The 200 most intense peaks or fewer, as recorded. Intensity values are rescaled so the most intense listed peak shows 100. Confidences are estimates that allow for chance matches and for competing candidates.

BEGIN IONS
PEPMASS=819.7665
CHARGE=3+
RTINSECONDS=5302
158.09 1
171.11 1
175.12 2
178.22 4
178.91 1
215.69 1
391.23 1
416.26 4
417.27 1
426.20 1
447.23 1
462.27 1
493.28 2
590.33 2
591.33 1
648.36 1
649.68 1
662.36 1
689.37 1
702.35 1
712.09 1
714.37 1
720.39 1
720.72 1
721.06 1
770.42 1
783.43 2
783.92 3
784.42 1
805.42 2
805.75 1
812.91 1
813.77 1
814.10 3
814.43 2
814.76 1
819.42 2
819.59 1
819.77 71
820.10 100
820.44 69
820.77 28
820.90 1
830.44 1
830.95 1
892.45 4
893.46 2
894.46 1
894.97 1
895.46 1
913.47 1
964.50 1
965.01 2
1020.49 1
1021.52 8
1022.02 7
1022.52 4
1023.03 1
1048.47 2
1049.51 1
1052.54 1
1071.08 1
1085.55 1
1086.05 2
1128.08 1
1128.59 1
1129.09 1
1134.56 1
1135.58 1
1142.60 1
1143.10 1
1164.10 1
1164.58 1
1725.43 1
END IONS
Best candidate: IGENVRELQQRLEPYTDQLR (probable)
Mods: none | Theoretical neutral mass: 2456.2772 Da | Mass error: +0.2 ppm | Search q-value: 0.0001 | Residues the ladder does not order: I1-G2, E3-R6, L8-R11, L12-E13, P14-Y15, T16-D17
Marked peaks: 158.09 = y1-17, 171.11 = b2, 175.12 = y1, 416.26 = y3, 417.27 = y3 M+1, 662.36 = b11^2, 783.43 = b13^2, 783.92 = b13^2 M+1, 784.42 = b13^2 M+2, 813.77 = precursor-18^3, 814.10 = precursor-17^3, 814.43 = precursor-17^3 M+1, 814.76 = precursor-17^3 M+2, 819.77 = precursor^3, 820.10 = precursor^3 M+1, 820.44 = precursor^3 M+2, 820.77 = precursor^3 M+3, 830.44 = y13^2, 830.95 = y13^2 M+1, 892.45 = y7, 893.46 = y7 M+1, 894.46 = y7 M+2, 894.97 = y14^2, 895.46 = y7 M+3, 913.47 = b15^2, 964.50 = y15-17^2, 1021.52 = b17^2, 1022.02 = b17^2 M+1, 1022.52 = b17^2 M+2, 1023.03 = b17^2 M+3, 1071.08 = y17-17^2, 1085.55 = b18^2, 1086.05 = b18^2 M+1, 1134.56 = y9, 1135.58 = y18-17^2, 1164.10 = y19-17^2

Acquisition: The sample was obtained from Macaca mulatta. Experimental condition: material: depleted plasma; health: cortical injury of primary motor cortex; time: 14 days after injury (before second infusion). Cleavage enzyme: trypsin. Spectra were recorded on Orbitrap Fusion Lumos using HCD fragmentation.